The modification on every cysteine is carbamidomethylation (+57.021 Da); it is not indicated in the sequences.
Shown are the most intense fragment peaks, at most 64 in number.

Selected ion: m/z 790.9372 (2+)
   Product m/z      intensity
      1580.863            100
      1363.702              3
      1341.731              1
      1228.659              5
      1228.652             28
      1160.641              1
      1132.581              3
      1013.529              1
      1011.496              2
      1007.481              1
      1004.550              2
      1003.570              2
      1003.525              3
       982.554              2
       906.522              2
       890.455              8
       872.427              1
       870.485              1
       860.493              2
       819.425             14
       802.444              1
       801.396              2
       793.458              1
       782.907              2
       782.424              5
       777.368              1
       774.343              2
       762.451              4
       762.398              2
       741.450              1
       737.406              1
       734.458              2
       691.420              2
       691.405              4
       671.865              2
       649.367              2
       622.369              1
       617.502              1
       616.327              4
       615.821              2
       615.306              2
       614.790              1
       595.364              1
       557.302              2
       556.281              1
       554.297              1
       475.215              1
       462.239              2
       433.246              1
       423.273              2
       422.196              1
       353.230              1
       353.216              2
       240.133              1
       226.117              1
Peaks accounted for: {"240.133": "b2", "353.216": "b3", "433.246": "b4-NH3", "557.302": "y12-H2O++", "691.420": "b6", "734.458": "a7", "762.398": "y8", "762.451": "b7", "782.424": "prec-NH3++", "801.396": "y9-H2O", "802.444": "b8-NH3", "819.425": "y9", "890.455": "y10", "906.522": "b9", "1003.525": "y11", "1228.652": "y13", "1341.731": "y14", "1363.702": "b14", "1580.863": "prec"}
Potential peptides: {"[Gln->pyro-Glu]-QKLPQLAGSSIEGAAK": "99%"}
Mods: cyclisation to pyroglutamate on the N-terminus
Formula: C69H117N19O23
Calculated mass: 1579.8570 Da
Bond coverage: 8 of 15
Measured neutral mass: 1579.860 Da

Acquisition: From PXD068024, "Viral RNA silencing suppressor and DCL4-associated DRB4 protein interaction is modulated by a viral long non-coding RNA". Organism(s): Nicotiana benthamiana. Conditions of this sample: material: leaf; treatment: TurboID-EYFP-p14 (bait); extract: streptavidin enrichment of biotinylated proteins; dose: 200 µM biotin; time: 40 h post-infiltration plus 6 h biotin; method: timsTOF Pro 2, DDA. The sample was digested using trypsin.